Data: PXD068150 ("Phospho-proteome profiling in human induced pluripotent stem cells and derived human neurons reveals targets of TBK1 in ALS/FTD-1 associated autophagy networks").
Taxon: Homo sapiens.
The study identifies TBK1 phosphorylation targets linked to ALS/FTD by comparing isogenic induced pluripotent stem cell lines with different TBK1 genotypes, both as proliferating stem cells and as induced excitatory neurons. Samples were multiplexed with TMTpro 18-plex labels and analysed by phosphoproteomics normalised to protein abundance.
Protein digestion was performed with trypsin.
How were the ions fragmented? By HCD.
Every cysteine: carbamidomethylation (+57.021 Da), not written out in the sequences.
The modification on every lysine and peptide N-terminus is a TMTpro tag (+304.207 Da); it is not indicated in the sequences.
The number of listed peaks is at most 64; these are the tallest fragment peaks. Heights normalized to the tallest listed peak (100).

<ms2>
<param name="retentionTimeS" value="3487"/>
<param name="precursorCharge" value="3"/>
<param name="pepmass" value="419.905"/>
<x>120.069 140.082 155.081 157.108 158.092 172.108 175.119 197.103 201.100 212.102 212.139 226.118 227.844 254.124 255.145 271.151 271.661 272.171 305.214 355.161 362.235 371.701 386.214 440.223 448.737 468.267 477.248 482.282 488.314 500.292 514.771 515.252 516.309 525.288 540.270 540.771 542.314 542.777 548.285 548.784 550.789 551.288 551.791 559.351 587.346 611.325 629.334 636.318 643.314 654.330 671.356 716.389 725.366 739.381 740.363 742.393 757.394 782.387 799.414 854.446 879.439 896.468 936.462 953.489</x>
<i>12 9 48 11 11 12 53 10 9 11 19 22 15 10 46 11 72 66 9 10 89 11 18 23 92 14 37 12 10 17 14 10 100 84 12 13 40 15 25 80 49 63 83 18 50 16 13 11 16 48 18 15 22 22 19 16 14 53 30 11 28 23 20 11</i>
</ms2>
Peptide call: GPGAEGGRPR, probability 0.99
Modified residues: only the fixed ones
Formula: C46[13C]7H89N17[15N]2O16
Theoretical neutral mass: 1256.6910 Da
Matched intensity: 62%
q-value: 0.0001
Protein match: 18S rRNA aminocarboxypropyltransferase (TSR3, Q9UJK0)
Protein positions: 9-18
Neutral mass: 1256.693 Da
Peak labels: 155.081 is internal PG, 157.108 is y1-H2O+, 158.092 is y1-NH3+, 175.119 is y1+, 226.118 is internal PGA, 255.145 is y2-NH3+, 271.151 is internal GGR, 271.661 is y5++, 272.171 is y2+, 305.214 is intact tag, 355.161 is internal PGAE, 362.235 is b1+, 371.701 is y7++, 440.223 is y9-NH3++, 448.737 is y9++, 468.267 is y4-NH3+, 488.314 is a3+, 516.309 is b3+, 525.288 is y5-NH3+, 542.314 is y5+, 559.351 is a4+, 587.346 is b4+, 654.330 is y6-NH3+, 671.356 is y6+, 716.389 is b5+, 725.366 is y7-NH3+, 742.393 is y7+, 782.387 is y8-NH3+, 799.414 is y8+, 879.439 is y9-NH3+, 896.468 is y9+